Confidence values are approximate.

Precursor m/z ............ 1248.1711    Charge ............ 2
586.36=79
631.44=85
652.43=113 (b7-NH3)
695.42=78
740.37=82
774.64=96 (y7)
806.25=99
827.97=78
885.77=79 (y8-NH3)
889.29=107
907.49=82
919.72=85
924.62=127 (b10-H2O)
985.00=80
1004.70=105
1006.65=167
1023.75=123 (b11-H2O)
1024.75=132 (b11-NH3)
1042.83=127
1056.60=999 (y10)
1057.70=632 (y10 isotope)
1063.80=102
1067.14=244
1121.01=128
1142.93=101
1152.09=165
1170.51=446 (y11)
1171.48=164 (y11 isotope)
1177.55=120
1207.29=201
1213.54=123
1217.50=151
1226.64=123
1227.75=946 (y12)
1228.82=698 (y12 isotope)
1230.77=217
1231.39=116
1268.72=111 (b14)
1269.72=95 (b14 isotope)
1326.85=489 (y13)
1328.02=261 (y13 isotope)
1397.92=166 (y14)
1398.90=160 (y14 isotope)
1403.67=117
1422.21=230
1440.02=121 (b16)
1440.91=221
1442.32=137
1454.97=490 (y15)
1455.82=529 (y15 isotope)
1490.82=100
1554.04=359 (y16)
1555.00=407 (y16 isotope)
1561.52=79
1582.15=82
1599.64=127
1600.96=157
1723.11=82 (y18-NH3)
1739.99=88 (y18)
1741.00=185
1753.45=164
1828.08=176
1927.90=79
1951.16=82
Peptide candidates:
- SGAIINLSSVVGAVGNPGQANYVATK(+8) (90%)
Elemental formula: C102[13C]6H179N29[15N]2O36 | Theoretical neutral mass: 2494.3271 Da | Precursor error: +0.2 ppm | Bond coverage: 9 of 25 | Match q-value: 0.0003 | Taxon: Staphylococcus aureus | Neutral mass: 2494.328 Da

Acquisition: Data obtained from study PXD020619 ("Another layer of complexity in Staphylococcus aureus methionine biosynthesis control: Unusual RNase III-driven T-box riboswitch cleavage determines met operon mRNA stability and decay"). Derived from Staphylococcus aureus subsp. aureus str. Newman. Recorded for this sample: strain: Newman; material: cells; medium: chemically defined medium without methionine; treatment: methionine addition after methionine deprivation; dose: 10 mM methionine. Proteins were cut into peptides with trypsin. Fragment masses are of low resolution, good to about 0.5 m/z.